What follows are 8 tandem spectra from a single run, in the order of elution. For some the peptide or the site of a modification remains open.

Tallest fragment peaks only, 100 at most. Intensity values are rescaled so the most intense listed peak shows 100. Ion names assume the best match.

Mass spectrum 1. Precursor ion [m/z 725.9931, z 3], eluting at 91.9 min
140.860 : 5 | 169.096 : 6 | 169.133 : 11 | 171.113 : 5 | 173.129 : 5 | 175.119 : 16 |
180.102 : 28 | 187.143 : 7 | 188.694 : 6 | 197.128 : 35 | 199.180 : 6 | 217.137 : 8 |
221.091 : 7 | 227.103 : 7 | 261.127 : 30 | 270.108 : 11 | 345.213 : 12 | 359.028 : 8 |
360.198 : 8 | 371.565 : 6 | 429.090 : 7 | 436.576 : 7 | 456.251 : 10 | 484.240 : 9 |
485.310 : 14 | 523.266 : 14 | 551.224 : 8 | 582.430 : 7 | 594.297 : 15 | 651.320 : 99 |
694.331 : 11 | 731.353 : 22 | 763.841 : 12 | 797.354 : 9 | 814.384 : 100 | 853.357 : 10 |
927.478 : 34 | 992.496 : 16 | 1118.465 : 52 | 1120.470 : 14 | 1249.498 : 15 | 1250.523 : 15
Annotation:
y1: 175.119
y4: 523.266
y5: 594.297
y6: 651.320
y7: 814.384
y8: 927.478
b10: 1118.465
b11: 1249.498
y7-NH3: 797.354
b10-NH3^2+: 551.224
internal-YG: 221.091
Sequences that fit:
* SFIHDM[Oxidation]ENGAMIYGAAYNR [85%]
* another sequence or form [15%]
Formula: C94H138N26O30S2
Calculated mass: 2174.9514 Da
Bond coverage: 7 of 18
Residues the ladder does not order: S1-A10, A16-N18

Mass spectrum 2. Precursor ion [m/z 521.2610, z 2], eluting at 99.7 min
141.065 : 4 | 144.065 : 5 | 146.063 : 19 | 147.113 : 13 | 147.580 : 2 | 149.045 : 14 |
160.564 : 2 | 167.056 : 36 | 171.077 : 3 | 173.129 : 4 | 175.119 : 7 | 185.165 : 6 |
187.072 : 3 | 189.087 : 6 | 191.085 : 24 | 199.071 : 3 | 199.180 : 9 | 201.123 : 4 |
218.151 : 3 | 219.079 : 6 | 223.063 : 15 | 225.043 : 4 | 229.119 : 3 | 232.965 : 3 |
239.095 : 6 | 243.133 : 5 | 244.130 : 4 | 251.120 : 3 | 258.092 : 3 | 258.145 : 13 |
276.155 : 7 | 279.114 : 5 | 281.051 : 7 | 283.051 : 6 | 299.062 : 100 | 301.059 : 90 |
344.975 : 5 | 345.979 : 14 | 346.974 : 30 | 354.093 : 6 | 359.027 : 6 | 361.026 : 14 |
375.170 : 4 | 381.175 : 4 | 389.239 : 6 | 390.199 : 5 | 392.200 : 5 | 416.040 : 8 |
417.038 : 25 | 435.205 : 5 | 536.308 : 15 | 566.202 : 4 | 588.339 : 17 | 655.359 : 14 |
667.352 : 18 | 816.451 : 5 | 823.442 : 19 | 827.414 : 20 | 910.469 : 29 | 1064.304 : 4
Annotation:
y1: 147.113
y2: 276.155
y3: 389.239
y4: 536.308
y5: 667.352
y7: 823.442
y8: 910.469
b2: 219.079
b4: 375.170
y2-H2O: 258.145
b3-H2O: 258.092
a2: 191.085
internal-SGV: 244.130
internal-FLE: 390.199
internal-MFL: 392.200
internal-GVMF: 435.205
Sequences that fit:
* MSGVMFLEK [99%]
Formula: C46H76N10O13S2
Calculated mass: 1040.5035 Da
Bond coverage: 7 of 8
Residues the ladder does not order: G3-V4

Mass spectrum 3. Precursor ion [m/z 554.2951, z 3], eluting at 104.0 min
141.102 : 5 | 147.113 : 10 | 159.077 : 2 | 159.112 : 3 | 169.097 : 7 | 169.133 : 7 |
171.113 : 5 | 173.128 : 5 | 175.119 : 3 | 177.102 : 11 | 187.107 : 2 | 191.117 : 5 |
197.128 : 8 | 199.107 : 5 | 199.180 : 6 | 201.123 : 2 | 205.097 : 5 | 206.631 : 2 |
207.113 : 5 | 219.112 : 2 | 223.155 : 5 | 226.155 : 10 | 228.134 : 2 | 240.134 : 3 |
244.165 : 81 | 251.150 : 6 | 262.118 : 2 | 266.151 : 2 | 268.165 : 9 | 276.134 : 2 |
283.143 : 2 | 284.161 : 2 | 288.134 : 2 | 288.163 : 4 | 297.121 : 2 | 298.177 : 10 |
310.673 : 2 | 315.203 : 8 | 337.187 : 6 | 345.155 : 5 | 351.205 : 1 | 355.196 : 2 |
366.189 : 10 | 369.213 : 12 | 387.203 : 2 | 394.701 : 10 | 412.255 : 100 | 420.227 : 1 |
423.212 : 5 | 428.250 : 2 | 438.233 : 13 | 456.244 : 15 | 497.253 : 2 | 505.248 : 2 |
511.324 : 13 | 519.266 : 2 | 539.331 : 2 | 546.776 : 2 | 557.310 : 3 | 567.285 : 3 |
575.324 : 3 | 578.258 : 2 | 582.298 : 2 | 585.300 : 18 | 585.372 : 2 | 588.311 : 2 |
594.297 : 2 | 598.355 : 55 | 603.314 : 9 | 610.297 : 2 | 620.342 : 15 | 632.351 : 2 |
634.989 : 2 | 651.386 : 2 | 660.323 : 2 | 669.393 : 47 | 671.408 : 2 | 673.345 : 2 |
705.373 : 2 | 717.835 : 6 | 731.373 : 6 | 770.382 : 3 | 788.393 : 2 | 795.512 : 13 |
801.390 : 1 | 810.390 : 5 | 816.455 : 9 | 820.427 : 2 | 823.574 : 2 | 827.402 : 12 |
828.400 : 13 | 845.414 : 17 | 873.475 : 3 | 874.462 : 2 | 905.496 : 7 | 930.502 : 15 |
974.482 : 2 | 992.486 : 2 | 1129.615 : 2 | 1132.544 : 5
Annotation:
y1: 147.113
y2: 244.165
y3: 315.203
y4: 412.255
y4^2+: 206.631
y5: 511.324
y6: 598.355
y7: 669.393
y8: 816.455
y9: 873.475
y10: 930.502
b2: 199.107
b3: 298.177
b4: 369.213
b5: 456.244
b6: 603.314
b7: 731.373
b8: 788.393
b9: 845.414
b10: 992.486
y2-H2O: 226.155
y7-H2O: 651.386
y14-H2O^2+: 673.345
b4-H2O: 351.205
b5-H2O: 438.233
b6-H2O: 585.300
b8-H2O: 770.382
b9-H2O: 827.402
b12-H2O: 1132.544
a2: 171.113
a5: 428.250
internal-PA-CO: 141.102
internal-AS: 159.077
internal-SV-CO: 159.112
internal-PA: 169.097
internal-PV-CO: 169.133
internal-GF-CO: 177.102
internal-SV: 187.107
internal-FA-CO: 191.117
internal-PV: 197.128
internal-GF: 205.097
internal-FA: 219.112
internal-GGF: 262.118
internal-PAP: 266.151
internal-PVA: 268.165
internal-FQ: 276.134
internal-SVP: 284.161
internal-PVAS: 355.196
b9-H2O M+1: 828.400
Sequences that fit:
* TPVASFQGGFASVPAPK [99%]
Formula: C77H117N19O22
Calculated mass: 1659.8621 Da
Bond coverage: 15 of 16
Residues the ladder does not order: T1-P2

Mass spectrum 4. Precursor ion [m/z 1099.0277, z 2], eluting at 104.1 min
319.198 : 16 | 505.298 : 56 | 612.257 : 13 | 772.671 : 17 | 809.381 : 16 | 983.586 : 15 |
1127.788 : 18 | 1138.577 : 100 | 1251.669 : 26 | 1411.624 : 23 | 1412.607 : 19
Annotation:
y3: 319.198
y5: 505.298
y11: 1138.577
y12: 1251.669
Sequences that fit:
* GEQNM[Oxidation]QELISSMQTVSVTAK [60%]
* another sequence or form [40%]

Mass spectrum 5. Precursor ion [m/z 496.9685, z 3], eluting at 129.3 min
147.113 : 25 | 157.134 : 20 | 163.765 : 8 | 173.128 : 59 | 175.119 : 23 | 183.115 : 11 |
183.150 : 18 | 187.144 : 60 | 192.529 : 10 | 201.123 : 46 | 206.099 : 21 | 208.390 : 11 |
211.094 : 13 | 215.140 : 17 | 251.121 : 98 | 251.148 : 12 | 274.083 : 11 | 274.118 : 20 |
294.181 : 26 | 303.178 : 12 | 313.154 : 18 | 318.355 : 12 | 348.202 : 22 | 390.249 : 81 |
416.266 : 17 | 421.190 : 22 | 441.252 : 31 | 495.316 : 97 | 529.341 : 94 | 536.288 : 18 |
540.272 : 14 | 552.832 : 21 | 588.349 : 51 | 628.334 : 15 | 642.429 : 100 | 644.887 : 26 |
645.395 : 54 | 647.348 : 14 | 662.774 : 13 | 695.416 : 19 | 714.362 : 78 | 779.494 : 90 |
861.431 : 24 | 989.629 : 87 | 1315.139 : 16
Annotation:
y1: 175.119
y3: 303.178
y4: 416.266
y5: 529.341
y6: 642.429
y7: 779.494
y7^2+: 390.249
y9: 989.629
y9^2+: 495.316
y10^2+: 552.832
y11^2+: 588.349
y12^2+: 644.887
y13^2+: 695.416
b2: 201.123
b2-H2O: 183.115
a2: 173.128
internal-TL-CO: 187.144
internal-TL: 215.140
internal-LH: 251.148
internal-PLH: 348.202
Sequences that fit:
* VTLADPLHLILGAR [99%]
Formula: C68H117N19O18
Calculated mass: 1487.8824 Da
Bond coverage: 11 of 13
Residues the ladder does not order: P6-L7, G12-A13

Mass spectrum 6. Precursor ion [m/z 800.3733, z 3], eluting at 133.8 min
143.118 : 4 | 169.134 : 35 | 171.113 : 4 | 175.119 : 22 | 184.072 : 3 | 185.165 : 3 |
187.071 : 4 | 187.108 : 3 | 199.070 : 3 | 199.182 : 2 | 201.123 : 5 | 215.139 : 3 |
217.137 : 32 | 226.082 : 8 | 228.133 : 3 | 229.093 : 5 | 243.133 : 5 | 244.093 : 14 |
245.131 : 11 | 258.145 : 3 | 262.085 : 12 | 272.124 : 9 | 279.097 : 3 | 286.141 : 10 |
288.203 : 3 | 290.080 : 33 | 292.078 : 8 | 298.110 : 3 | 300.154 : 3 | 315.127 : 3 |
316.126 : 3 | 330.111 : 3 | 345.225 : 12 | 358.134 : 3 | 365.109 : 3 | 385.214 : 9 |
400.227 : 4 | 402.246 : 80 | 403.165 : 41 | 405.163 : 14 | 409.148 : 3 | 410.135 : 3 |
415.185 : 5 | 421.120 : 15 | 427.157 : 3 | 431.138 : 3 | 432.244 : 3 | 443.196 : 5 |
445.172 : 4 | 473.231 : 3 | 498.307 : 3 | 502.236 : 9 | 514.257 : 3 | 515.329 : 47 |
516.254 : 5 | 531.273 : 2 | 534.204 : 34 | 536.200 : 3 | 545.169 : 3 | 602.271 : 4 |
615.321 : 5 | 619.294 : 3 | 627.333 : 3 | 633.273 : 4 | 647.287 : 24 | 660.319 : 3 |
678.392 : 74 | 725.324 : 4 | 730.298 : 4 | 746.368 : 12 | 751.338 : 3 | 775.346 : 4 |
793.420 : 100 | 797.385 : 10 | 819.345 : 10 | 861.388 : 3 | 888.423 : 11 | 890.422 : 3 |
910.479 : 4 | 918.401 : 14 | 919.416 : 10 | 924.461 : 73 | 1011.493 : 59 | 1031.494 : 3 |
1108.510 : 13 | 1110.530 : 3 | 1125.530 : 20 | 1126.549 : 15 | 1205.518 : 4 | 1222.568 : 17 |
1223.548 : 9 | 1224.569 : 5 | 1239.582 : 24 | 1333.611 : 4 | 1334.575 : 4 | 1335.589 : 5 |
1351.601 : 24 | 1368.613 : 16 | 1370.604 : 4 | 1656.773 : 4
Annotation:
y1: 175.119
y2: 288.203
y3: 345.225
y4: 402.246
y5: 515.329
y6: 678.392
y7: 793.420
y8: 924.461
y9: 1011.493
y10: 1125.530
y11: 1239.582
y12: 1368.613
b2: 245.131
b3: 405.163
b4: 534.204
b5: 647.287
b7: 861.388
b8: 918.401
b9: 1031.494
y4-NH3: 385.214
y5-NH3: 498.307
y10-NH3: 1108.510
y12-NH3: 1351.601
b12-H2O: 1370.604
a2: 217.137
a5: 619.294
internal-GI-CO: 143.118
internal-GI: 171.113
internal-EL-CO: 215.139
internal-EN-H2O: 226.082
internal-LGG: 228.133
internal-NN: 229.093
internal-EL: 243.133
internal-EN: 244.093
internal-C[Carbamidomethyl]E-CO: 262.085
internal-VDG: 272.124
internal-DY: 279.097
internal-DGI: 286.141
internal-C[Carbamidomethyl]E: 290.080
internal-MC[Carbamidomethyl]: 292.078
internal-GIE: 300.154
internal-NNS: 316.126
internal-ENN: 358.134
internal-C[Carbamidomethyl]EL: 403.165
internal-MDY: 410.135
internal-DGIE: 415.185
internal-MC[Carbamidomethyl]E: 421.120
internal-C[Carbamidomethyl]ELV: 502.236
Sequences that fit:
* LMC[Carbamidomethyl]ELVDGIENNSMDYLGGIR [99%]
Formula: C100H163N27O35S3
Calculated mass: 2398.0967 Da
Bond coverage: 18 of 20
Residues the ladder does not order: L1-M2, V6-D7

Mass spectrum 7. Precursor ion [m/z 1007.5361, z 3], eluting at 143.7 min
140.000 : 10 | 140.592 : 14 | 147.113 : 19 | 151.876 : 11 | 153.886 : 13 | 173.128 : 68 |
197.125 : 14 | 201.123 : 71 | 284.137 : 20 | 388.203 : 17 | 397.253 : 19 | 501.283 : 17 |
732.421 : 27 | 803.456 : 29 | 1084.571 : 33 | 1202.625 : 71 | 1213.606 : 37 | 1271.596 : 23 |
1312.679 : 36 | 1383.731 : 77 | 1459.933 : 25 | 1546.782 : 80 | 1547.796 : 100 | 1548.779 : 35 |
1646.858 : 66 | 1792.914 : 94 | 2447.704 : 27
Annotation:
y1: 147.113
y7: 732.421
y8: 803.456
y11: 1084.571
y12: 1213.606
y13: 1312.679
y14: 1383.731
y15: 1546.782
y17: 1792.914
y23^2+: 1202.625
b2: 201.123
a2: 173.128
internal-PW: 284.137
y15 M+1: 1547.796
Sequences that fit:
* SLIGFVGGPWTLFVYAVEGSHAGSLIQSK [90%]
Formula: C142H214N34O39
Calculated mass: 3019.5807 Da
Bond coverage: 11 of 28
Residues the ladder does not order: S1-L2, I3-V6, G7-L12, F13-V14, G19-H21, G23-S28

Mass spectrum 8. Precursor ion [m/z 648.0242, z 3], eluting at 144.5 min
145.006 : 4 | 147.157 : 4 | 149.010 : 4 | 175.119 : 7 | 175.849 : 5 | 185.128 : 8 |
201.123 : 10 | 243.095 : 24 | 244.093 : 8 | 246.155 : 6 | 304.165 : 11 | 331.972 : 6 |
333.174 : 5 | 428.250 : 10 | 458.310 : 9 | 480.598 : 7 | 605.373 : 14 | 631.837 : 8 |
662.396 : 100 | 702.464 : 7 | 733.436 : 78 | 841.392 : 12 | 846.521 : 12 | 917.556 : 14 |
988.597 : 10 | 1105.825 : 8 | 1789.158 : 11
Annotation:
y1: 175.119
y2: 246.155
y4: 458.310
y5: 605.373
y6: 662.396
y7: 733.436
y8: 846.521
y9: 917.556
y10: 988.597
b2: 244.093
b8: 841.392
internal-IA: 185.128
internal-GFV: 304.165
Sequences that fit:
* ENPWASVGIAALAGFVIAR [99%]
Formula: C90H140N24O24
Calculated mass: 1941.0472 Da
Bond coverage: 11 of 18
Residues the ladder does not order: E1-N2, P3-G8, V16-I17

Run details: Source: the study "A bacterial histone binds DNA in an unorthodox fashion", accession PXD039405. Proteolytic enzyme: trypsin. Fragmentation technique: HCD.